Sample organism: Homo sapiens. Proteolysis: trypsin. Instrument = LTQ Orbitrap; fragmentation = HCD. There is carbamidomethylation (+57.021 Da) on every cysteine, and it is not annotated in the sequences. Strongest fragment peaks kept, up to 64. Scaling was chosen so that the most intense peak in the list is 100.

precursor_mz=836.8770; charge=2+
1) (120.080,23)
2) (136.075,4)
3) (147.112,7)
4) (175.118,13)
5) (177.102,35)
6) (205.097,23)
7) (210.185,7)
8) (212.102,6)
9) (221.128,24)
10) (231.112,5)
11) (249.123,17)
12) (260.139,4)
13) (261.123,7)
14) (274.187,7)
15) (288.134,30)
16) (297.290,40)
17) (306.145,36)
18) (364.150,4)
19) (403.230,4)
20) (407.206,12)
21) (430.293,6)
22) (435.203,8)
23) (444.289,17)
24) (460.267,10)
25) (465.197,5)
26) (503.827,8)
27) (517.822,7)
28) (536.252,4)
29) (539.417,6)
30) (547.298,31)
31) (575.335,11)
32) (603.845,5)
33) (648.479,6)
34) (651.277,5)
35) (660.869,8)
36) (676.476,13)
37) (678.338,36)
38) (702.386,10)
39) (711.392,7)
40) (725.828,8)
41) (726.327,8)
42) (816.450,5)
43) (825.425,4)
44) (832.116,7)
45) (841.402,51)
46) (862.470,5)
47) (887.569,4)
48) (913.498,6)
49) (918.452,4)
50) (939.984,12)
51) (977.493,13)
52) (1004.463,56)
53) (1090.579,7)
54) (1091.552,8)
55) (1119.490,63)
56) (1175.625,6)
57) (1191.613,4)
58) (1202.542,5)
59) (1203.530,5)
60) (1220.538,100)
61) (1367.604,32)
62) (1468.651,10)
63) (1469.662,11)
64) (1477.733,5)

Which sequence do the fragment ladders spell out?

A neutral mass of 1671.739 Da follows from the precursor at m/z 836.8770 with charge 2+.

y ions in order from the C-terminus, measured from water plus a proton (19.018):
y1 175.118: +156.100 = R
y2 274.187: +99.069 = V
y3 460.267: +186.080 = W
y4 547.298: +87.031 = S
y5 678.338: +131.040 = M
y6 841.402: +163.064 = Y
y7 1004.463: +163.061 = Y
y8 1119.490: +115.027 = D
y9 1220.538: +101.048 = T
y10 1367.604: +147.066 = F
y11 1468.651: +101.047 = T
Taking the last y ion from MH+ leaves 204.10 = perhaps F + G (order unknown)

Take a proton (1.007) as the start and read the b series from the N-terminus:
b2 205.097: +204.090 = perhaps F + G (order unknown)
b3 306.145: +101.048 = T

What the steps support is <gap 204.090>TFTDYYMSWVR; they leave the rest open.

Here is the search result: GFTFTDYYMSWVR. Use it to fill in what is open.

204.090: GF, 204.090 by calculation
The whole peptide comes to 1671.739 Da, against 1671.739 measured.

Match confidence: 0.99
Ion assignments: 120.080 [imm F], 136.075 [imm Y], 175.118 [y1], 177.102 [a2], 205.097 [b2], 221.128 [int FT-CO], 231.112 [int FT-H2O], 249.123 [int FT], 274.187 [y2], 288.134 [b3-H2O], 306.145 [b3], 364.150 [int FTD], 435.203 [b4-H2O], 460.267 [y3], 465.197 [int TFTD], 536.252 [b5-H2O], 547.298 [y4], 651.277 [b6-H2O], 678.338 [y5], 725.828 [y11-H2O++], 726.327 [y11-H2O++ isotope], 841.402 [y6], 1004.463 [y7], 1119.490 [y8], 1220.538 [y9], 1367.604 [y10], 1468.651 [y11], 1469.662 [y11 isotope]